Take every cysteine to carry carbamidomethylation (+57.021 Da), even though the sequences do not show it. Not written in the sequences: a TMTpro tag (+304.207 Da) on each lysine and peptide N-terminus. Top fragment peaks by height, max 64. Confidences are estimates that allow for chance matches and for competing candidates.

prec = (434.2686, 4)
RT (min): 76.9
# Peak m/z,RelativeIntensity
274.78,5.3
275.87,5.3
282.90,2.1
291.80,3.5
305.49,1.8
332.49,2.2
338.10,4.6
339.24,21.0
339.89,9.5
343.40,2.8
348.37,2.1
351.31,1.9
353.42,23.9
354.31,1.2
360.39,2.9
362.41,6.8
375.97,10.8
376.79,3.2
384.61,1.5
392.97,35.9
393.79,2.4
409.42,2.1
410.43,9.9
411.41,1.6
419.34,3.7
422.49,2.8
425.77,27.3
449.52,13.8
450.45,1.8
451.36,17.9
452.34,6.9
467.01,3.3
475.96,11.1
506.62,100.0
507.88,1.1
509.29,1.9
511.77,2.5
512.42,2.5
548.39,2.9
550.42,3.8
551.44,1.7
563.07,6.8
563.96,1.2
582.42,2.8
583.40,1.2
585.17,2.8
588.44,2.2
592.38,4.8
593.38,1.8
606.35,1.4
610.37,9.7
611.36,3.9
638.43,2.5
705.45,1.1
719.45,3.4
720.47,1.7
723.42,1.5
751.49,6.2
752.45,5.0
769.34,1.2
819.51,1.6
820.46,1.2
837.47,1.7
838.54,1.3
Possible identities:
- FGTINIVHPK 99%
Formula: C69[13C]14H134N16[15N]4O19
Matched intensity: 53%
Backbone bonds with an ion: 6 of 9
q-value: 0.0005
Source protein: Phosphoserine aminotransferase (PSAT1, Q9Y617)
Location: 118-127
Species: Homo sapiens
Order not shown by the fragments: F1-T3, V7-H8
Peak assignments: 451.36 y1+, 548.39 y2+, 392.97 y4++, 449.52 y5++, 506.62 y6++, 563.07 y7++, 375.97 y7+++, 610.37 b3+, 475.96 b6++, 592.38 b3-H2O+, 410.43 b5-H2O++, 582.42 a3+, 593.38 b3-H2O+ isotope, 611.36 b3+ isotope

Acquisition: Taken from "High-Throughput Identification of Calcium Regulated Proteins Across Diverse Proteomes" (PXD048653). This sample is of Homo sapiens origin. Sample conditions: strain: HEK293T; material: cell lysate, soluble fraction after heating; treatment: thermal gradient 42-62 °C (PISA); fraction: 3. Digestion enzyme: trypsin. Instrument: Orbitrap Eclipse (fragmentation by CID). Fragment m/z values are accurate only to about 0.5.